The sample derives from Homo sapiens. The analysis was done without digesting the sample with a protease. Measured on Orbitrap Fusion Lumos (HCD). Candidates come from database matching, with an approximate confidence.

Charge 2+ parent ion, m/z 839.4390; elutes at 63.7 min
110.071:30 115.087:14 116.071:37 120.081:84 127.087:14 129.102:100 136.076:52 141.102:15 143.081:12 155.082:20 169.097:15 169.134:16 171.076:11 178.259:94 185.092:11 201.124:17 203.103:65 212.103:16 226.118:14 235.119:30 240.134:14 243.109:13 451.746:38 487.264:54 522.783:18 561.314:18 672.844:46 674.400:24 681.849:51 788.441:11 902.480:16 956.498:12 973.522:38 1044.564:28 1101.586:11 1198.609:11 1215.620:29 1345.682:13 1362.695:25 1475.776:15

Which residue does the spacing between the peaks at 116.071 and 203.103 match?
A gap of 87.032 fits serine (S), residue mass 87.032.

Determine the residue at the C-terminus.
Proline, written P.

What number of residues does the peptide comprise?
Peptide length = 16 residues.

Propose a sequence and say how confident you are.
HPNIVINNAAGNFISP, 99%

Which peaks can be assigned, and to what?
F immonium: 120.081
y2: 203.103
b9++: 487.264
b13++: 681.849
b13-H2O++: 672.844
b9: 973.522
b8++: 451.746
y1: 116.071
b2: 235.119
H immonium: 110.071
b12: 1215.620
b10: 1044.564
b13: 1362.695
b6: 674.400
b5: 561.314
b10++: 522.783
int(IS): 201.124
int(PN): 212.103
b8: 902.480
b14: 1475.776
int(AA-CO): 115.087
int(AGN): 243.109
int(AA): 143.081
b9-NH3: 956.498
y2-H2O: 185.092
b11: 1101.586
b7: 788.441

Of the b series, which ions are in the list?
b2, b5, b6, b7, b8, b9, b10, b11, b12, b13 and b14.

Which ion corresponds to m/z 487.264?
At m/z 487.264: b9++, corresponding to the first 9 residues (HPNIVINNA), charge 2+.

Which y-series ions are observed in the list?
y1 and y2.